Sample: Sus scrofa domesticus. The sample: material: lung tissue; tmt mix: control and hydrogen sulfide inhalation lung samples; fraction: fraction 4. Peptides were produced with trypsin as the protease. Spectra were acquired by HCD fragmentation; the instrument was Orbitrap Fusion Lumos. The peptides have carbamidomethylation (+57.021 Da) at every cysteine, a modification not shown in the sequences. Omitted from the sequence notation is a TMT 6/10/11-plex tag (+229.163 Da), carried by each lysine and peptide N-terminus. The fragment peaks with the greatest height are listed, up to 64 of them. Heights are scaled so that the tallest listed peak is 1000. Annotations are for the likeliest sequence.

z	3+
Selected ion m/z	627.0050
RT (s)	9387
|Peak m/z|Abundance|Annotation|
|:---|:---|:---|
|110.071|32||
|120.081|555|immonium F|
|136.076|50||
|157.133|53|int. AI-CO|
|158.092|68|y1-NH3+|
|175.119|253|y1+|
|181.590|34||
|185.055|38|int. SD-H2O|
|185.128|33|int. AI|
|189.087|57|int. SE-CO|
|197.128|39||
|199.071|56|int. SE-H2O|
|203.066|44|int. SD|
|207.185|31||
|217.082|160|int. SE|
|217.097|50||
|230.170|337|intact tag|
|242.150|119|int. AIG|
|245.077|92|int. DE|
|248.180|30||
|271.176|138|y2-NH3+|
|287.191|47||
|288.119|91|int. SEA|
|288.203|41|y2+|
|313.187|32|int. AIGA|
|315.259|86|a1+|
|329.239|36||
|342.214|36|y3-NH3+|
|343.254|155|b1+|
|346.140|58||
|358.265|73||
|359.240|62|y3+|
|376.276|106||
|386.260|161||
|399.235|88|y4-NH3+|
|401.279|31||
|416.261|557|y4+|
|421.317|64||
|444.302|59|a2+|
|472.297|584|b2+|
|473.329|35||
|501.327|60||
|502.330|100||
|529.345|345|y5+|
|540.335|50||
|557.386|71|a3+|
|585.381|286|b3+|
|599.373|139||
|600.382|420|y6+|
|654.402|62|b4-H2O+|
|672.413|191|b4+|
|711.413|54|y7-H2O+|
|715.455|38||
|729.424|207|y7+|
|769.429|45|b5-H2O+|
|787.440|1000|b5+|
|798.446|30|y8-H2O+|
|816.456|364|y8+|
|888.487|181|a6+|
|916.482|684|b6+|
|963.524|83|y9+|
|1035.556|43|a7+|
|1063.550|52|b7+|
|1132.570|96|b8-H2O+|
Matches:
1) LEISDEFSEAIGALR (firm, 99%)
Calculated monoisotopic mass: 1877.9937 Da
Mass error: -0.3 ppm
Intensity explained: 86%
Backbone bonds with an ion: 14 of 14
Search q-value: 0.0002
Order not fixed by the main ion series: none